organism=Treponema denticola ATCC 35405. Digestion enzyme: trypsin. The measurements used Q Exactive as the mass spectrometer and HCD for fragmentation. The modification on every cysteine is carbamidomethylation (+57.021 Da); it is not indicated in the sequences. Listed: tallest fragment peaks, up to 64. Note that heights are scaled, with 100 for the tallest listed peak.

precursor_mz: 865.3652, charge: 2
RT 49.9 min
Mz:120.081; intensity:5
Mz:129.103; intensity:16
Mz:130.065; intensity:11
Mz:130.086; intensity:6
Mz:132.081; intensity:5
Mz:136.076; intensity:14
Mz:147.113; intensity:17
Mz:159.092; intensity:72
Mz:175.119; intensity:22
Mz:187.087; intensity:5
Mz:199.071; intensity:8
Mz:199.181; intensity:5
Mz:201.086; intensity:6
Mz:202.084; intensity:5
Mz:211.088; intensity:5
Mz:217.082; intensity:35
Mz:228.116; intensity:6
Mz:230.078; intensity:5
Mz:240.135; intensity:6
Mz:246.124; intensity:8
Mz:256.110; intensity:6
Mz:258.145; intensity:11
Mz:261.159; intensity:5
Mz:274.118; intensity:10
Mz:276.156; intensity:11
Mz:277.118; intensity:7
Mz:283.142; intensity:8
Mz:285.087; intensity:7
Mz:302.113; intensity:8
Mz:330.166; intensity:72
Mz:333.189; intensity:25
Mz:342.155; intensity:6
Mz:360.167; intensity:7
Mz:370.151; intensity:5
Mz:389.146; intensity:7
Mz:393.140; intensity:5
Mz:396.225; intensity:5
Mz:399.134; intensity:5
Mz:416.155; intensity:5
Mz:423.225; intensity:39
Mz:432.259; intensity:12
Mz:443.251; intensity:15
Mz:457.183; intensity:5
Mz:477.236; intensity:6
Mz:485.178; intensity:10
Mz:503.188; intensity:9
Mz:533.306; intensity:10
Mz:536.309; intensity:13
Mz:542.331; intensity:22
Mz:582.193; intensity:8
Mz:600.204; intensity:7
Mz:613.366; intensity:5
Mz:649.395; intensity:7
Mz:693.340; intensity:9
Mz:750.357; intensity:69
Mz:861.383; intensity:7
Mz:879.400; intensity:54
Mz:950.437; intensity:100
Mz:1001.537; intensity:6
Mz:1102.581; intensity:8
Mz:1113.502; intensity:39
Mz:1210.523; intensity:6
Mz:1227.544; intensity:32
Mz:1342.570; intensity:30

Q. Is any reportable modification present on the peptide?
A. No reportable modification.

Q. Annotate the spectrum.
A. [(175.119, "y1 +R"), (333.189, "y3 +GT"), (432.259, "y4 +V"), (533.306, "y5 +T"), (693.340, "y6 +C"), (750.357, "y7 +G"), (879.400, "y8 +E"), (950.437, "y9 +A"), (1113.502, "y10 +Y"), (1227.544, "y11 +N"), (1342.570, "y12 +D"), (202.084, "b3 +GGS"), (503.188, "b5 +WD"), (861.383, "y8-H2O"), (1210.523, "y11-NH3"), (370.151, "b4-H2O"), (485.178, "b5-H2O"), (600.204, "b6-NH3"), (201.086, "internal-AE"), (230.078, "internal-DN"), (240.135, "internal-TVG-H2O"), (246.124, "internal-SW-CO"), (256.110, "internal-SW-H2O"), (258.145, "internal-TVG"), (274.118, "internal-SW"), (302.113, "internal-WD"), (389.146, "internal-SWD"), (393.140, "internal-DNY"), (416.155, "internal-WDN"), (136.076, "imm(Y)"), (159.092, "imm(W)")]

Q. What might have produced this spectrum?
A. GGSWDNYAEGCTVGTR
Assignment confidence: 99%

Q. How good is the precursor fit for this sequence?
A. The calculated m/z is 865.3654, so the error is -0.2 ppm.

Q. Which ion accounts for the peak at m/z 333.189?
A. What appears at m/z 333.189 is y3, namely the last 3 residues (GTR), charge 1+.